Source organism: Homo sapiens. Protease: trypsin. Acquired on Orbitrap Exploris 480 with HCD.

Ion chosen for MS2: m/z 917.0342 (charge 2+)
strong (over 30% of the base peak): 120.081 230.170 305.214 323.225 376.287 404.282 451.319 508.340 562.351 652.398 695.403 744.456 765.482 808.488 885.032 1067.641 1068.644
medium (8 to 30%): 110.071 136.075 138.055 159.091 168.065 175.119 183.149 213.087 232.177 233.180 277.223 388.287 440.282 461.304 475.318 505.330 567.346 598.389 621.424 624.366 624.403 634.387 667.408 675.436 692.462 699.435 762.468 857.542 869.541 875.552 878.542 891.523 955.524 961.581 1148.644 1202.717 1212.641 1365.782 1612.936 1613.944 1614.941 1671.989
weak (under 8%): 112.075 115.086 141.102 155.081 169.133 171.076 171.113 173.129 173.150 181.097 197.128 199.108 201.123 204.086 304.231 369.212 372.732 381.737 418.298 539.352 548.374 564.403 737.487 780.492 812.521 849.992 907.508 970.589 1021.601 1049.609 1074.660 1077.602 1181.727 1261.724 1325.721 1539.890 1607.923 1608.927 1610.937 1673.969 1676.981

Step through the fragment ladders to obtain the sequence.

The 2+ precursor ion, m/z 917.0342, has neutral mass 1832.054 Da.

The y ladder begins at 19.018 (water plus a proton) and is read from the C-terminus:
y1 451.319: +432.301 = K(+304.21)
y2 508.340: +57.021 = G
y3 621.424: +113.084 = L/I
y4 692.462: +71.038 = A
y5 878.542: +186.080 = W
How far from the last y ion to MH+? 954.52 = unidentified residues

b series from the N-terminal end, starting value H+ (1.007):
b1 404.282: +403.275 = V with the terminal +304.21
b2 567.346: +163.064 = Y
b3 624.366: +57.020 = G
b4 695.403: +71.037 = A
b5 808.488: +113.085 = L/I
b6 955.524: +147.036 = M(+15.99)
b8 1212.641: +257.117 = maybe A + W, or E + Q; order not shown
b9 1325.721: +113.080 = L/I
Step from the final b ion to the whole peptide (MH+ - H2O): 489.33 = maybe G + K(+304.21); order not shown

It matches [TMTpro]-VYGALM[Oxidation]WALGK[TMTpro], which is 1832.052 Da by calculation. The mass differences alone cannot distinguish L from I.

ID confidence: 0.99
Peak assignments: 404.28 [b1]; 305.21 [tag ion]; 451.32 [y1]; 885.03 [precursor-CH4SO++]; 376.29 [a1]; 508.34 [y2]; 695.40 [b4]; 808.49 [b5]; 621.42 [y3]; 136.08 [Imm-Y]; 159.09 [Imm-W]; 692.46 [y4]; 891.52 [b6-CH4SO]; 1148.64 [b8-CH4SO]; 675.44 [y4-NH3]; 878.54 [y5]; 961.58 [y6-CH4SO]; 955.52 [b6]; 567.35 [b2]; 624.37 [b3]; 1365.78 [y10-CH4SO]; 1202.72 [y9-CH4SO]; 667.41 [a4]; 1212.64 [b8]; 1074.66 [y7-CH4SO]; 1261.72 [b9-CH4SO]; 539.35 [a2]; 1077.60 [b7-CH4SO]; 780.49 [a5]; 1325.72 [b9]
Looks chimeric with: [TMTpro]-VTFLPTGITFK[TMTpro] (2+), giving 505.33 [b2]; 598.39 [y2]; 652.40 [b3]; 699.44 [y3]; 765.48 [b4]; 812.52 [y4]; 869.54 [y5]; 970.59 [y6]; 1067.64 [y7]